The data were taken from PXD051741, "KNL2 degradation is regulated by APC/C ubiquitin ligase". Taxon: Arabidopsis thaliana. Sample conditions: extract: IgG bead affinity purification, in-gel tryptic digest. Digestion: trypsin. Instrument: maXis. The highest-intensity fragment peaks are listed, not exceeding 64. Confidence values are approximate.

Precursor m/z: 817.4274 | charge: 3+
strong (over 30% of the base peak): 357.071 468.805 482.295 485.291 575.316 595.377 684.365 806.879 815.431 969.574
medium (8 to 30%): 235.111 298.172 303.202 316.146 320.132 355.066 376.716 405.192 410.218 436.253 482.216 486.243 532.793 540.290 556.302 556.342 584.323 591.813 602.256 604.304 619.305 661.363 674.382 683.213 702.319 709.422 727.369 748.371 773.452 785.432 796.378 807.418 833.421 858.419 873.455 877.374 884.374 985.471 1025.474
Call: DSIWAFLEQYDLPVVVGSQVGK
Confidence: fairly high, 90%
Close rivals: -
Precursor mass error: +3.0 ppm
Intensity explained: 27%
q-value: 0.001
Residues the ladder does not order: D1-L7, E8-L12, P13-V14, G17-Q19, V20-K22
Fragment assignments: y6 at 575.316, y10 at 969.574, y10²⁺ at 485.291, y7 at 674.382, y3 at 303.202, b6-H2O at 702.319, b7 at 833.421, int WAF at 405.192, y8 at 773.452